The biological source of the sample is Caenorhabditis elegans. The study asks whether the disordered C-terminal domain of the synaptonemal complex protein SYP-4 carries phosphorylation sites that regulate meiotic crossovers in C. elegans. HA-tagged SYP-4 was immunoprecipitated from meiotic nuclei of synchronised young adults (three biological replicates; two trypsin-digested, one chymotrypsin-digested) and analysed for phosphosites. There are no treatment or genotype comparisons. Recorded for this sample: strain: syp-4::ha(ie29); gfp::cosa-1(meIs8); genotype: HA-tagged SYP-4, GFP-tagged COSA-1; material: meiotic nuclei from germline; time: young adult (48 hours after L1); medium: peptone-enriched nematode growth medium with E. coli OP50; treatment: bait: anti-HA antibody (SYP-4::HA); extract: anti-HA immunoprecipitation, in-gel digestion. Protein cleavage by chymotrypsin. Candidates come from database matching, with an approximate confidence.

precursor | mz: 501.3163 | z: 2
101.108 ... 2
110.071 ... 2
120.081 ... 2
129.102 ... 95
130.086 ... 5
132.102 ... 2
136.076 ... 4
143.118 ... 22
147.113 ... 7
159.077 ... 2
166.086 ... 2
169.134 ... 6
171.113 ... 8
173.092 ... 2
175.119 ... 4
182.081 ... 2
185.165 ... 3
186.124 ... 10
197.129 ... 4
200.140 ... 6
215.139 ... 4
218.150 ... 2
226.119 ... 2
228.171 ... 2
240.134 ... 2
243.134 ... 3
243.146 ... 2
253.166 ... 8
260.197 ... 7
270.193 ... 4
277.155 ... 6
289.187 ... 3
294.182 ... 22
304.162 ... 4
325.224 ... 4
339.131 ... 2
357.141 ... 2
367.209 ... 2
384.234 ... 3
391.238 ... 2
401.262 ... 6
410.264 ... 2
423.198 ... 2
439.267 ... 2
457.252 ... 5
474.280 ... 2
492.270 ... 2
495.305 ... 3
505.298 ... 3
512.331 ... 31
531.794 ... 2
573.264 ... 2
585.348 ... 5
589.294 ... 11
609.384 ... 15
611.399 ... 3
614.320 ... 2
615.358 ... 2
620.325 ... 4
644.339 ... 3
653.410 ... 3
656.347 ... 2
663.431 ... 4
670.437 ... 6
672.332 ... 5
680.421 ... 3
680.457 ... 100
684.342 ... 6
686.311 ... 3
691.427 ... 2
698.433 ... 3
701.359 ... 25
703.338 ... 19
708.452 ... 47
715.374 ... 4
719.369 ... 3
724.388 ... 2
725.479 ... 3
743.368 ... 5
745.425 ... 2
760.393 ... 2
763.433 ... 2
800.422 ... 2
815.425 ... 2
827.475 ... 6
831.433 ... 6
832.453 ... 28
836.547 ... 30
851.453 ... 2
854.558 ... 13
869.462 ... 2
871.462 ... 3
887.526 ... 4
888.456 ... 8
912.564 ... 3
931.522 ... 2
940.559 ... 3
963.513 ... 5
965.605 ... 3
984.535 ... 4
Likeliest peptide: IRGGKPVKF 0.99
Elemental formula: C47H80N14O10
Intensity explained: 38%
Bonds covered: 6 of 8
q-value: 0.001
Taxon: Caenorhabditis elegans
Neutral mass: 1000.618 Da
Specificity: one end was not made by the enzyme
What each peak is:
- 680.457: a7
- 708.452: b7
- 512.331: b5
- 836.547: b8
- 294.182: y2
- 609.384: b6
- 253.166: b2-NH3
- 277.155: y2-NH3
- 325.224: internal KPV
- 270.193: b2
- 384.234: b4
- 495.305: b5-NH3
- 120.081: imm F
- 691.427: b7-NH3
- 410.264: b8-NH3^2
- 243.146: internal GGK
- 166.086: y1
- 367.209: b4-NH3
- 101.108: imm K